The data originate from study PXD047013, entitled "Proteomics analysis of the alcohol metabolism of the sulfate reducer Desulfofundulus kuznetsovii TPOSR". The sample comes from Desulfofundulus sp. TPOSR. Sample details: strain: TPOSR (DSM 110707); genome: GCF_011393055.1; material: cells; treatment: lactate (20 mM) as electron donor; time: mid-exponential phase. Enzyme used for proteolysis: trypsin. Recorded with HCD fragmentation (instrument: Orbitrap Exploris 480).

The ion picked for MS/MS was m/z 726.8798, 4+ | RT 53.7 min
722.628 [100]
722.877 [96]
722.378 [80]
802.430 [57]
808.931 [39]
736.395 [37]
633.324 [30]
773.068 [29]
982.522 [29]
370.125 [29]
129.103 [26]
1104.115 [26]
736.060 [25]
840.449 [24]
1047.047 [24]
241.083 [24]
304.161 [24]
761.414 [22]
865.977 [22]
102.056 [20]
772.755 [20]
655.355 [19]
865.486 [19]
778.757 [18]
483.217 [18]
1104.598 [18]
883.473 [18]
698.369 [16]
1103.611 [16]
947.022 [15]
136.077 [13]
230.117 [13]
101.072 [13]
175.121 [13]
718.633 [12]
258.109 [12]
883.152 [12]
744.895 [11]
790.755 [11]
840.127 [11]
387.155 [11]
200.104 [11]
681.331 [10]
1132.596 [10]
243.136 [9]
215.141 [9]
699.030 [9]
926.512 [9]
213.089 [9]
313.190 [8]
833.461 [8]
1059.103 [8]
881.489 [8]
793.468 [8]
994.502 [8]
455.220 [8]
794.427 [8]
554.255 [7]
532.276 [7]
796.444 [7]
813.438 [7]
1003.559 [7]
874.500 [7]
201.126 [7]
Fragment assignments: 175.121 [y1 +R], 304.161 [y2 +E], 532.276 [y4 +VE], 633.324 [y5 +T], 761.414 [y6 +K], 874.500 [y7 +I], 1003.559 [y8 +E], 1132.596 [y9 +E], 744.895 [y12 2+ +DLQ], 808.931 [y13 2+ +K], 865.486 [y14 2+ +L], 947.022 [y15 2+ +Y], 982.522 [y16 2+ +A], 655.355 [y16 3+], 1047.047 [y17 2+ +E], 698.369 [y17 3+], 1103.611 [y18 2+ +L], 736.060 [y18 3+], 778.757 [y19 3+ +Q], 802.430 [y20 3+ +A], 840.127 [y21 3+ +L], 883.152 [y22 3+ +E], 258.109 [b2 +QE], 387.155 [b3 +E], 241.083 [b2-NH3], 370.125 [b3-NH3], 483.217 [b4-NH3], 554.255 [b5-NH3], 681.331 [b6-H2O], 994.502 [b9-H2O], 101.072 [a1], 230.117 [a2], 722.378 [precursor-H2O 4+], 722.628 [precursor-NH3 4+], 200.104 [internal-AQ], 201.126 [internal-TV], 215.141 [internal-EL-CO], 243.136 [internal-EL], 313.190 [internal-LAQ], 102.056 [imm. E], 136.077 [imm. Y], 722.877 [precursor-NH3 4+ 13C], 736.395 [y18 3+ 13C], 1104.115 [y18 2+ 13C]
Best candidate: QEELAQLEAYLKDLQEEIKTVEER (near certain)
PTMs: none | Theoretical neutral mass: 2903.4764 Da | Protein match: DUF5320 domain-containing protein (SAMN02745219_02397, A0A1M6IQL8) | Stretches of unproven order: Q1-E2, D13-Q15, V21-E22